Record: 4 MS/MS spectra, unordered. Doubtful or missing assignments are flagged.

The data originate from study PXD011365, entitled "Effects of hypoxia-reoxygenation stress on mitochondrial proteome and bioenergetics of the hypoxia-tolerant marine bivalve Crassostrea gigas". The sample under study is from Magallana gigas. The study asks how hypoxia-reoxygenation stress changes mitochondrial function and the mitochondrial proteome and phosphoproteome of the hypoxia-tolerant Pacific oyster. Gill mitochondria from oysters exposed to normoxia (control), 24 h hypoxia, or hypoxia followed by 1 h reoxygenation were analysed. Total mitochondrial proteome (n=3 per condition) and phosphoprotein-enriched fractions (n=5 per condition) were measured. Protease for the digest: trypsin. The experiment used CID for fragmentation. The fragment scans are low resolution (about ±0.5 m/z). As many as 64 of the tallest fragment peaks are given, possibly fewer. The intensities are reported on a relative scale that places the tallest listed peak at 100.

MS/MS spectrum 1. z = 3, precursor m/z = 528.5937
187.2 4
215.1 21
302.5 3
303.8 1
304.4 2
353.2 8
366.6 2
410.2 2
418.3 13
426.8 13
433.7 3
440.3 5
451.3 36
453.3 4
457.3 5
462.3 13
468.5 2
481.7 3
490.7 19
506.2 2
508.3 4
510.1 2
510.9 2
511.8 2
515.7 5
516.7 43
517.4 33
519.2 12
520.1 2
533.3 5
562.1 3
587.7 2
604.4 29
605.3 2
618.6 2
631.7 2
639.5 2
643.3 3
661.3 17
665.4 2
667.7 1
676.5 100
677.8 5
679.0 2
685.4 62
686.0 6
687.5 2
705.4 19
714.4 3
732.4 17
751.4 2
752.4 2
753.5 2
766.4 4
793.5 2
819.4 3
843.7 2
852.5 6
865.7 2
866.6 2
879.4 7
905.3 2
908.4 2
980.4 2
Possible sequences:
1. ITPSYVAFTADNER [99%]
Error: -2.2 ppm | Cleavages seen: 9 of 13 | Residues the ladder does not order: I1-T2, P3-Y5, E13-R14
Interpreted peaks: a2 at 187.2, b2 at 215.1, y2 at 304.4, y6++ at 353.2, y3 at 418.3, y7++ at 426.8, b8++ at 440.3, y8++ at 462.3, b9++ at 490.7, y9++ at 511.8, b10-H2O++ at 517.4, y4 at 533.3, y5 at 604.4, y5 iso1 at 605.3, b6-H2O at 643.3, b6 at 661.3, y12-H2O++ at 676.5, y12++ at 685.4, y6 at 705.4, b7-H2O at 714.4, b7 at 732.4, y7 at 852.5, b8 at 879.4, b9 at 980.4

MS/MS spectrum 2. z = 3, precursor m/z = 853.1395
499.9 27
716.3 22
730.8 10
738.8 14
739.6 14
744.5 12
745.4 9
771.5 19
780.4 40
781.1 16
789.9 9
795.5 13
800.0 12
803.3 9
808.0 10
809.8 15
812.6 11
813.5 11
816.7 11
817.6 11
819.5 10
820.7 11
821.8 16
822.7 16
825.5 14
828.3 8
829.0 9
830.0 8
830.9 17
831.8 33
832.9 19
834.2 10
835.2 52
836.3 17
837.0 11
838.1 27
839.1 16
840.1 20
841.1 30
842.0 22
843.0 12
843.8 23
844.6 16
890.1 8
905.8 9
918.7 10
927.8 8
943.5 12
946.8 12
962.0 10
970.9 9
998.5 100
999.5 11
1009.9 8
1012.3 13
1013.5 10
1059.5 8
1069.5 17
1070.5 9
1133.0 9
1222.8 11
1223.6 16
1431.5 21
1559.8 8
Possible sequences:
1. VETGIIKPGM[Oxidation]VVTFAPPNITTEVK [90%]
Error: +3.7 ppm | Cleavages seen: 4 of 23 | Residues the ladder does not order: V1-G9, M10-F14, P17-K24
Interpreted peaks: b5 or y9++ at 499.9, b15++ at 780.4, b16++ at 829.0, y15++ at 831.8, y9 at 998.5, y9 iso1 at 999.5, y10 at 1069.5, y10 iso1 at 1070.5, b15 at 1559.8

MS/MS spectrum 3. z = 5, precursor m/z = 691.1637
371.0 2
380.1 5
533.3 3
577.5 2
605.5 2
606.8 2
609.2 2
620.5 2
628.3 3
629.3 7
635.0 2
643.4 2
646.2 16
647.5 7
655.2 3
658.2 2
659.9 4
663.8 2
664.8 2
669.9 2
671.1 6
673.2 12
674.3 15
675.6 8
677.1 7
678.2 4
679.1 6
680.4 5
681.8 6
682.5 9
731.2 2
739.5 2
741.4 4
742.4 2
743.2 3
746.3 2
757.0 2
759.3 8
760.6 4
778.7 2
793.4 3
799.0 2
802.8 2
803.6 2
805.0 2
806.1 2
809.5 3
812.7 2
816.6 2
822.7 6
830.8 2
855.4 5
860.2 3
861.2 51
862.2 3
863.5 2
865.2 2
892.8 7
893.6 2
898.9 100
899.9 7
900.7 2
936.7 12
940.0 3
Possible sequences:
1. QAADM[Oxidation]ILLDDNFASIVTGVEEGRLIFDNLKK [90%]
Error: +3.4 ppm | Cleavages seen: 5 of 30 | Residues the ladder does not order: Q1-M5, D9-F12, A13-K31
Interpreted peaks: b5 at 533.3, b6 at 646.2, b12++ at 682.5, b7 at 759.3, y23+++ at 861.2, y24+++ at 898.9

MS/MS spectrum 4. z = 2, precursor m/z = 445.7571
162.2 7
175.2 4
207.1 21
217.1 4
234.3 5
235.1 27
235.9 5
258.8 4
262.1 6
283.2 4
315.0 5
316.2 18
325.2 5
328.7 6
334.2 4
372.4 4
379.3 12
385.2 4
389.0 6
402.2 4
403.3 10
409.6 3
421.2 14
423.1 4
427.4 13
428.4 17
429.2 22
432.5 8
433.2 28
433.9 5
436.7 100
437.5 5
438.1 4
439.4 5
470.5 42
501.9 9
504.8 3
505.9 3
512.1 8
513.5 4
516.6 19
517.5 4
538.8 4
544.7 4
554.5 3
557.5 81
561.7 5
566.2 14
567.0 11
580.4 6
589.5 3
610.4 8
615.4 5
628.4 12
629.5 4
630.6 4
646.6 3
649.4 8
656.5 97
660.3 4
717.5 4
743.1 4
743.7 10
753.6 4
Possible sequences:
1. FSVSPVVR [80%]
Interpreted peaks: y1 at 175.2, a2 at 207.1, b2 at 235.1, b3-H2O at 316.2, b3 at 334.2, b4-H2O at 403.3, b4 at 421.2, precursor-H2O++ at 436.7, y4 at 470.5, y5 at 557.5, y6 at 656.5, y7 at 743.7